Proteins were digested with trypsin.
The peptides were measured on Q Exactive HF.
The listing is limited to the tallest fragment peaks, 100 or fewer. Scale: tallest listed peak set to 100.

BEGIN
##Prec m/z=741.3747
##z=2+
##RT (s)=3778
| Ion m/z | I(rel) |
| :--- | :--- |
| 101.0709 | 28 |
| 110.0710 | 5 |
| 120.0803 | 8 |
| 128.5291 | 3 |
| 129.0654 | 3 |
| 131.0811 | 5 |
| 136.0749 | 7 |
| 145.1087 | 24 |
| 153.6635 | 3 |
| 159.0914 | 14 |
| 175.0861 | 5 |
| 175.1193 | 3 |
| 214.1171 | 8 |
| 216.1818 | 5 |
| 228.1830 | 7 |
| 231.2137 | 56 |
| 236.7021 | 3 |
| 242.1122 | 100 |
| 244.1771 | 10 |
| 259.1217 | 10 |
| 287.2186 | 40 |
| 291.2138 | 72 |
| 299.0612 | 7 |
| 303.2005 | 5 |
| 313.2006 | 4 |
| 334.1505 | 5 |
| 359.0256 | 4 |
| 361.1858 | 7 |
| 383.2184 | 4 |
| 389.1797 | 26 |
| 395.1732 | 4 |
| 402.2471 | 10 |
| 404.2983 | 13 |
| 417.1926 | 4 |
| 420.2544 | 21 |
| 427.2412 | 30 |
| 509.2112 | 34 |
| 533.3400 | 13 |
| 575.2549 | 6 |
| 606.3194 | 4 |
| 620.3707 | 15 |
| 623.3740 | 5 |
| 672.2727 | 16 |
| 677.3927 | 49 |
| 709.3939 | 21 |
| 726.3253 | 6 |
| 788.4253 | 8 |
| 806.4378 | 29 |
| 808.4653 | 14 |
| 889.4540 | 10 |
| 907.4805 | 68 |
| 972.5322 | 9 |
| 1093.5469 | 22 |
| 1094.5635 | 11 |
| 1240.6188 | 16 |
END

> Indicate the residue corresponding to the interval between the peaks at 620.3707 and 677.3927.
Measured gap 57.0220 versus residue mass 57.0215: a match to glycine (G).

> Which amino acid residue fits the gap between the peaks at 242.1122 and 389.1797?
The residue matching the gap of 147.0675 is phenylalanine (F), residue mass 147.0684.

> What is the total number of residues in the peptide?
It has 11 residues.

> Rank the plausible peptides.
(ac)-AQFWTEGSLEK(itraq4) (99%)

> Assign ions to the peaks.
101.07: Imm-Q, 120.08: Imm-F, 145.11: intact tag, 159.09: Imm-W, 214.12: a2, 242.11: b2, 291.21: y1, 334.15: internal FW, 361.19: a3, 389.18: b3, 402.25: y2-H2O, 420.25: y2, 533.34: y3, 575.25: b4, 620.37: y4, 677.39: y5, 788.43: y6-H2O, 806.44: y6, 907.48: y7, 1093.55: y8, 1240.62: y9